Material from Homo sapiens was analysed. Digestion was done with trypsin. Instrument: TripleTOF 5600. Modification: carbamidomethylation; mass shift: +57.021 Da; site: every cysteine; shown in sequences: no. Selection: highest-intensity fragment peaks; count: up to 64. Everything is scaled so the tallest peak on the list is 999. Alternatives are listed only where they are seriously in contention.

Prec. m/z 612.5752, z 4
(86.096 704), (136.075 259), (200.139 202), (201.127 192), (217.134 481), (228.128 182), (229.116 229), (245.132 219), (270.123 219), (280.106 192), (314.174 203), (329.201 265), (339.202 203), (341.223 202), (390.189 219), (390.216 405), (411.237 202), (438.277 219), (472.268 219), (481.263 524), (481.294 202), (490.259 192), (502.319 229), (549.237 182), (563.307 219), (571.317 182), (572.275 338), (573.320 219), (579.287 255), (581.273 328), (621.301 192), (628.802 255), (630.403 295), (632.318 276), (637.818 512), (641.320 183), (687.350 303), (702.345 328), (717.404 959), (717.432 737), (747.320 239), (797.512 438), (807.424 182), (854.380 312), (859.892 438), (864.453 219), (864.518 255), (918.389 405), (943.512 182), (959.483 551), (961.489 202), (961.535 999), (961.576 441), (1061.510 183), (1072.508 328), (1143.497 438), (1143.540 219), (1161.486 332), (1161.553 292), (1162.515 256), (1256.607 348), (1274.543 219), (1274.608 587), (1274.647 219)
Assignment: EWVDKYDPGALVIPFSGALELK (probable, 90%)
Mods: none
Bond coverage: 6 of 21
Source protein: Obg-like ATPase 1 (OLA1, Q9NTK5)
Organism: Homo sapiens
Observed mass: 2446.272 Da
Fragment ions: 86.096 = imm(L/I); 136.075 = imm(Y); 314.174 = internal-ALE; 339.202 = internal-PGAL; 472.268 = y9-H2O(2+); 481.263 = y9(2+); 502.319 = y4; 581.273 = b10(2+); 628.802 = b11-H2O(2+); 637.818 = b11(2+); 687.350 = b12(2+); 717.404 = y7; 918.389 = b7-H2O; 943.512 = y9-H2O; 961.535 = y9; 1143.497 = b10-H2O; 1256.607 = b11-H2O; 1274.608 = b11